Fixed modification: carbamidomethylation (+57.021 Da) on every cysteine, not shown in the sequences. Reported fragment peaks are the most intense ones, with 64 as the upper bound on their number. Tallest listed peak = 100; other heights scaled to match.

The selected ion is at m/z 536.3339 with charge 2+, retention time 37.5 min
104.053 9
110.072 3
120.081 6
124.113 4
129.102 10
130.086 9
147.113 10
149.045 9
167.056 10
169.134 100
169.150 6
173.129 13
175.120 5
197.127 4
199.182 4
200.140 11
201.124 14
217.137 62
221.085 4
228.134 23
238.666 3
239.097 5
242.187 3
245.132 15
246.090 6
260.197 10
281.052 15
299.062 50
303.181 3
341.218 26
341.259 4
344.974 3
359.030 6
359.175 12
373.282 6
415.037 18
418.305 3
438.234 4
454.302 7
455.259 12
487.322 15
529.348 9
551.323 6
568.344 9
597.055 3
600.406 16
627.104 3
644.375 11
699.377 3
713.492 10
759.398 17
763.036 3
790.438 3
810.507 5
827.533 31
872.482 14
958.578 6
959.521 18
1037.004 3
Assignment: LMNLLNILK
Confidence: high, 99%
Also possible: none found
Elemental formula: C49H90N12O12S; Theoretical neutral mass: 1070.6522 Da; Intensity explained: 39%; Bonds covered: 8 of 8; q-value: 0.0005; Organism: Anncaliia algerae; Residues whose order the peaks leave open: none
Interpreted peaks:
* 147.113 = y1
* 260.197 = y2
* 373.282 = y3
* 487.322 = y4
* 600.406 = y5
* 713.492 = y6
* 827.533 = y7
* 958.578 = y8
* 245.132 = b2
* 359.175 = b3
* 699.377 = b6
* 129.102 = y1-H2O
* 130.086 = y1-NH3
* 242.187 = y2-H2O
* 810.507 = y7-NH3
* 217.137 = a2
* 341.218 = int NLL
* 454.302 = int LLNI
* 455.259 = int NLLN
* 104.053 = M immonium

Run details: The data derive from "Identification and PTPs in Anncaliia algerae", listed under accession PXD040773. The biological material was derived from Anncaliia algerae. Sample conditions: material: purified polar tubes from germinated spores; extract: sequential extract: 2.5% SDS, then 2.5% SDS with 100 mM DTT. Protein cleavage by trypsin. Setup: Q Exactive HF, HCD.